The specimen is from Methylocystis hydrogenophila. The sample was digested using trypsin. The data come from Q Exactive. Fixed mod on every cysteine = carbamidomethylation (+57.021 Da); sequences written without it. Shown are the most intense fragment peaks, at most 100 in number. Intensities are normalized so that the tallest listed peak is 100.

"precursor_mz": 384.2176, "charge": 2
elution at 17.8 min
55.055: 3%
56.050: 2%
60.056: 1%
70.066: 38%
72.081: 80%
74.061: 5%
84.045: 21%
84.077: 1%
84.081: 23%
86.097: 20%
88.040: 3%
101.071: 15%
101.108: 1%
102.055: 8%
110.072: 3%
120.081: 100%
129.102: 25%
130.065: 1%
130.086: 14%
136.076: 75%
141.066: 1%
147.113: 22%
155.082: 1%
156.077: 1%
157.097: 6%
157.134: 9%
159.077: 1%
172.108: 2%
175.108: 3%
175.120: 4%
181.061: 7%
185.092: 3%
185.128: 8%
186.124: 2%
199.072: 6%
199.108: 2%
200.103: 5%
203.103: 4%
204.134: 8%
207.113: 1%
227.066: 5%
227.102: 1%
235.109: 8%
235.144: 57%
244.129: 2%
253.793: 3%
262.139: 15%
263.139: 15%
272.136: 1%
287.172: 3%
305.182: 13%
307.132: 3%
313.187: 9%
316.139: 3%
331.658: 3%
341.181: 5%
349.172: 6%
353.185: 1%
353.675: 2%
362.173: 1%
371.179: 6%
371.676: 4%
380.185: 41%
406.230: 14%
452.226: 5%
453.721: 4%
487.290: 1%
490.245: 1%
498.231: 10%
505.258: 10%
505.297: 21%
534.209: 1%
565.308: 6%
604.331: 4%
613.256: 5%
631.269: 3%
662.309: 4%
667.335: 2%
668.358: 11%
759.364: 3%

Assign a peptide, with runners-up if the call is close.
{"VYVTTGK": "99%"}

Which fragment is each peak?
{"Imm-V": 72.08, "Imm-Y": 136.08, "a2": 235.14, "y1-18": 129.10, "Imm-K-17": 84.08, "y1": 147.11, "y5": 505.30, "b2": 263.14, "y4": 406.23, "y1-17": 130.09, "y3": 305.18, "y6": 668.36, "y2": 204.13, "Imm-T": 74.06, "y3-18": 287.17, "y2-18": 186.12, "Imm-K": 101.11, "y5-18": 487.29}

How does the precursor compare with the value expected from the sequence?
The error is -2.4 ppm relative to the theoretical m/z of 384.2185.